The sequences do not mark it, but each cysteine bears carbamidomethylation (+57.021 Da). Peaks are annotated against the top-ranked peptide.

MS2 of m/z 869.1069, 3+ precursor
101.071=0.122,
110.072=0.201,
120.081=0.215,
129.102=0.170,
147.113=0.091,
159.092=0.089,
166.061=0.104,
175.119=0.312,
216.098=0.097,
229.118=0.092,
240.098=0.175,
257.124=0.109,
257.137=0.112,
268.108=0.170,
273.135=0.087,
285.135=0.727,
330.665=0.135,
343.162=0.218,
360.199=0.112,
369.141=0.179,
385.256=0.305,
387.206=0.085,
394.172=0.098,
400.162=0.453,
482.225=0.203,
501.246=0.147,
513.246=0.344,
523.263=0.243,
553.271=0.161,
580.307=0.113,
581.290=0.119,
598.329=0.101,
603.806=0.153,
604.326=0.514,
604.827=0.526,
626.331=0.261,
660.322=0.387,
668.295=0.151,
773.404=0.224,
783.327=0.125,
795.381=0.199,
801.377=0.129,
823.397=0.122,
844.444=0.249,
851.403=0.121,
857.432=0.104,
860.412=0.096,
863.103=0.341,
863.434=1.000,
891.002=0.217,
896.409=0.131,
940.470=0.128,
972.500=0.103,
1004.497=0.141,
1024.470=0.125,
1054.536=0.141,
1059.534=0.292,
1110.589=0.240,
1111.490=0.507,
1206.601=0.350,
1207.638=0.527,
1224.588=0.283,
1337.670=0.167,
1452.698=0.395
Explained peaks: 175.119 [y1 +R], 360.199 [y3 +AN], 523.263 [y4 +Y], 660.322 [y5 +H], 330.665 [y5++], 773.404 [y6 +I], 387.206 [y6++], 844.444 [y7 +A], 972.500 [y8 +Q], 1059.534 [y9 +S], 1206.601 [y10 +F], 603.806 [y10++], 940.470 [y16++], 1004.497 [y17++ +Q], 257.124 [b2 +QQ], 240.098 [b2-NH3], 369.141 [b3-NH3], 482.225 [b4-NH3], 580.307 [b5-H2O], 581.290 [b5-NH3], 101.071 [a1], 863.103 [precursor-H2O+++], 863.434 [precursor-NH3+++], 216.098 [int. SQ], 110.072 [imm. H], 120.081 [imm. F]
Potential peptides:
1. QQELVQKEESTVFSQAIHYANR [99%]
PTMs: none
Formula: C113H177N33O38
Cleavages seen: 12 of 21
Species: Homo sapiens
Order not shown by the fragments: E3-V5, K7-V12, A20-N21

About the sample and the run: organism=Homo sapiens. Sample conditions: material: kidney tissue; method: LC-MS/MS, Q Exactive HF. The protease here was trypsin. The fragments were produced by HCD.